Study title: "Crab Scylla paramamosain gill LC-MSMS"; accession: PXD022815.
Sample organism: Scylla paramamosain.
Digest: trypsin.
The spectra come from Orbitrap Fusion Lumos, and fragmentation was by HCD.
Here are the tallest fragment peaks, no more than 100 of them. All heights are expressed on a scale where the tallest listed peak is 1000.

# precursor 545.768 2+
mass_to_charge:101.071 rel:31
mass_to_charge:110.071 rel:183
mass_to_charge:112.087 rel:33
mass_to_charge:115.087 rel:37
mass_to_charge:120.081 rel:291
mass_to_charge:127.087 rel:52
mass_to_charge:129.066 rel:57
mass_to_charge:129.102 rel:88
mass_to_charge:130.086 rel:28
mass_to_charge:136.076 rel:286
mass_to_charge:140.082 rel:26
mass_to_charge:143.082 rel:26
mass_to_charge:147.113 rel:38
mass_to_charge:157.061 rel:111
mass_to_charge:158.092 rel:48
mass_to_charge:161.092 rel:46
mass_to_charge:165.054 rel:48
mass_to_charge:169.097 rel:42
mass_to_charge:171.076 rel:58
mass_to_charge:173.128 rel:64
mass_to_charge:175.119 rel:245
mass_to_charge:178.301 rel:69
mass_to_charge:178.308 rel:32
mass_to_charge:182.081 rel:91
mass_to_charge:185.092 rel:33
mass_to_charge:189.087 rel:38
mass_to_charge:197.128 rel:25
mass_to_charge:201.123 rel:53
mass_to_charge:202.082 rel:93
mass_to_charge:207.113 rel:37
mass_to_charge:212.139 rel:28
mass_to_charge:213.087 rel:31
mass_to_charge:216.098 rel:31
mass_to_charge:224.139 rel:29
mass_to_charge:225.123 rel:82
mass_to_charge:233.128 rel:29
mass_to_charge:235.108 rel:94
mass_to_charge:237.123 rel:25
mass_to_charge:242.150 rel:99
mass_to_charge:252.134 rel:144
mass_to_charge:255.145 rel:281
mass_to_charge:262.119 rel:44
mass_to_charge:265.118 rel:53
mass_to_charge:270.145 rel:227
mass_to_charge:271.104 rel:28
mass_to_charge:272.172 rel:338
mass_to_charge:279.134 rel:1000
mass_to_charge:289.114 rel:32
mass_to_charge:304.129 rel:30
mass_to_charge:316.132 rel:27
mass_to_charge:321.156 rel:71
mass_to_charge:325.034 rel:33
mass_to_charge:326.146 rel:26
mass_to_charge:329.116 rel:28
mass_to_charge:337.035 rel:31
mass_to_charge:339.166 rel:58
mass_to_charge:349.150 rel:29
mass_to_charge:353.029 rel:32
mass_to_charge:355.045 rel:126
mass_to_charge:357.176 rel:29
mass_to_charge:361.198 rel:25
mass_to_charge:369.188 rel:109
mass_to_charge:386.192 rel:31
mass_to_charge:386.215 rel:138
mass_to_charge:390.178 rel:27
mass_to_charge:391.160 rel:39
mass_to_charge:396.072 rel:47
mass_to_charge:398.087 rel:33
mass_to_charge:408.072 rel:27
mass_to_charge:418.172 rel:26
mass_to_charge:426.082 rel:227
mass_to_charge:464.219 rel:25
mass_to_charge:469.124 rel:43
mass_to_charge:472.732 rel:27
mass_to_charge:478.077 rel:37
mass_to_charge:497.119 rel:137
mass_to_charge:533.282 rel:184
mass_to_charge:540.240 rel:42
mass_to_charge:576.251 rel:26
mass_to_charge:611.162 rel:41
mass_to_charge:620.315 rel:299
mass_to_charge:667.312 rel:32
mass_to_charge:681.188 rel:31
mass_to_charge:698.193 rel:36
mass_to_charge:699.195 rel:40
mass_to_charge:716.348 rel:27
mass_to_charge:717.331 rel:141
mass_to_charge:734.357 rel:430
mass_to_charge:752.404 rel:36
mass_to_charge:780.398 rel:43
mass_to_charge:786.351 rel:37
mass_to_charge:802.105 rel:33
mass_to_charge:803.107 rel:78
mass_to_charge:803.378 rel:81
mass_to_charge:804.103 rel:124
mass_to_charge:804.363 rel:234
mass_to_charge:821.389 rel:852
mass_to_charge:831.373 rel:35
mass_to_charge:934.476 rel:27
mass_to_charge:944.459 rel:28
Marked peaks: y1 175.119; y2 272.172; y3 386.215; y4 533.282; y5 620.315; y6 734.357; y7 821.389; y8 934.476; b1 157.061; b2 270.145; b3 357.176; y1-NH3 158.092; y2-NH3 255.145; y3-NH3 369.188; y6-H2O 716.348; y6-NH3 717.331; y7-H2O 803.378; y7-NH3 804.363; b2-H2O 252.134; b3-H2O 339.166; b5-H2O 540.240; a1 129.066; a2 242.150; internal-LS-CO 173.128; internal-LS 201.123; internal-SN 202.082; internal-SF-CO 207.113; internal-SF 235.108; internal-FN 262.119; internal-SNS-H2O 271.104; internal-SNS 289.114; internal-NSF 349.150; imm(Q) 101.071; imm(R-NH3) 112.087; imm(F) 120.081
Suggested sequence: (+27.99)-QLSNSFNPR (prob. 90%)
Modifications: formylation on the N-terminus
Chemical formula: C46H71N15O16
Calculated mass: 1089.5203 Da
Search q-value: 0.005
From protein: Tyrosinase copper-binding domain-containing protein (O3P69_004987, A0AAW0UCQ1)
Protein positions: 48-56
Organism: Scylla paramamosain